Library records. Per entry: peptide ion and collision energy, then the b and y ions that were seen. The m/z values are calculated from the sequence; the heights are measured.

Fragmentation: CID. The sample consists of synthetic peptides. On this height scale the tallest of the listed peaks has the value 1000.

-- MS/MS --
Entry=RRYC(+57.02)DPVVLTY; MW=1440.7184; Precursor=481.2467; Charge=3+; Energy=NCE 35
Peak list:
157.108, 1 (b2^2)
182.081, 146 (y1)
283.129, 91 (y2)
313.210, 2 (b2)
376.169, 97 (b5^2)
396.213, 27 (y3)
424.695, 15 (b6^2)
474.229, 31 (b7^2)
476.273, 2 (b3)
495.281, 8 (y4)
523.764, 194 (b8^2)
580.306, 249 (b9^2)
630.830, 1000 (b10^2)
636.303, 2 (b4)
643.316, 2 (y10^2)
691.403, 3 (y6)
751.330, 4 (b5)
806.429, 1 (y7)
848.383, 6 (b6)
1129.523, 1 (y9)

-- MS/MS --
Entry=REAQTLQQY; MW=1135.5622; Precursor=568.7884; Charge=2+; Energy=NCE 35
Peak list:
182.081, 65 (y1)
243.127, 2 (b4^2)
286.151, 24 (b2)
310.140, 318 (y2)
350.193, 108 (b6^2)
357.188, 46 (b3)
414.222, 185 (b7^2)
438.198, 294 (y3)
478.251, 1000 (b8^2)
485.247, 260 (b4)
551.282, 288 (y4)
586.294, 195 (b5)
652.330, 144 (y5)
699.378, 858 (b6)
780.389, 30 (y6)
827.437, 820 (b7)
851.426, 21 (y7)
955.496, 181 (b8)

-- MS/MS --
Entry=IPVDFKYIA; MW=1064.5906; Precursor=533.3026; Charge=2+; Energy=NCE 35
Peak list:
203.139, 16 (y2)
211.144, 44 (b2)
310.213, 18 (b3)
321.186, 1 (y5^2)
350.705, 1 (b6^2)
366.202, 3 (y3)
425.239, 32 (b4)
428.234, 13 (y7^2)
432.237, 116 (b7^2)
476.761, 1000 (y8^2)
488.779, 248 (b8^2)
494.297, 18 (y4)
572.308, 17 (b5)
641.366, 57 (y5)
700.403, 61 (b6)
756.393, 129 (y6)
855.461, 134 (y7)
863.466, 60 (b7)
952.514, 72 (y8)
976.550, 19 (b8)

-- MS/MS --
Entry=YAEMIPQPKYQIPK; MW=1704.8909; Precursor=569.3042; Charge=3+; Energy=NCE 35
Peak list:
179.128, 1 (y3^2)
235.108, 118 (b2)
243.158, 2 (y4^2)
244.166, 9 (y2)
324.689, 1 (y5^2)
357.250, 1 (y3)
364.150, 56 (b3)
437.263, 11 (y7^2)
485.308, 9 (y4)
495.191, 31 (b4)
501.293, 5 (y8^2)
529.771, 1 (b9^2)
549.819, 193 (y9^2)
606.361, 160 (y10^2)
608.275, 35 (b5)
611.302, 1 (b10^2)
648.372, 4 (y5)
671.881, 315 (y11^2)
675.332, 4 (b11^2)
705.328, 2 (b6)
731.874, 2 (b12^2)
736.403, 1000 (y12^2)
771.921, 194 (y13^2)
780.400, 2 (b13^2)
833.386, 1 (b7)
873.519, 12 (y7)
930.439, 1 (b8)
1001.578, 1 (y8)
1098.631, 7 (y9)
1211.715, 1 (y10)
1349.656, 1 (b11)

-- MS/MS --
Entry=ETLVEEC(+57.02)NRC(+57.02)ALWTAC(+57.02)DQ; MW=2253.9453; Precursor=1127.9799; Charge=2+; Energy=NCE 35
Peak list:
344.182, 9 (b3)
422.134, 207 (y3)
443.250, 17 (b4)
493.171, 129 (y4)
566.259, 7 (b9^2)
572.293, 12 (b5)
594.219, 427 (y5)
640.779, 7 (y10^2)
646.274, 6 (b10^2)
681.792, 7 (b11^2)
697.801, 13 (y11^2)
701.335, 19 (b6)
738.334, 11 (b12^2)
777.816, 3 (y12^2)
780.298, 611 (y6)
831.374, 37 (b13^2)
842.337, 31 (y13^2)
861.366, 27 (b7)
893.382, 174 (y7)
906.859, 31 (y14^2)
917.417, 47 (b15^2)
956.393, 52 (y15^2)
964.419, 64 (y8)
975.409, 35 (b8)
997.432, 87 (b16^2)
1012.935, 27 (y16^2)
1054.945, 275 (b17^2)
1063.459, 134 (y17^2)
1124.450, 2 (y9)
1131.510, 2 (b9)
1280.551, 65 (y10)
1291.541, 102 (b10)
1362.578, 281 (b11)
1394.594, 51 (y11)
1475.662, 1000 (b12)
1554.625, 47 (y12)
1661.741, 958 (b13)
1683.667, 56 (y13)
1762.789, 283 (b14)
1812.710, 52 (y14)
1833.826, 219 (b15)

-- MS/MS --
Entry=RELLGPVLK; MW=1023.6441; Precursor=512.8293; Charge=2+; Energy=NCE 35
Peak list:
147.113, 32 (y1)
256.663, 4 (b4^2)
257.173, 4 (y5^2)
260.197, 195 (y2)
285.174, 3 (b5^2)
286.151, 19 (b2)
333.700, 92 (b6^2)
359.265, 9 (y3)
383.235, 41 (b7^2)
399.235, 41 (b3)
439.777, 13 (b8^2)
456.318, 46 (y4)
569.341, 276 (b5)
626.424, 25 (y6)
666.393, 19 (b6)
739.508, 34 (y7)
765.462, 1000 (b7)
868.550, 46 (y8)
878.546, 717 (b8)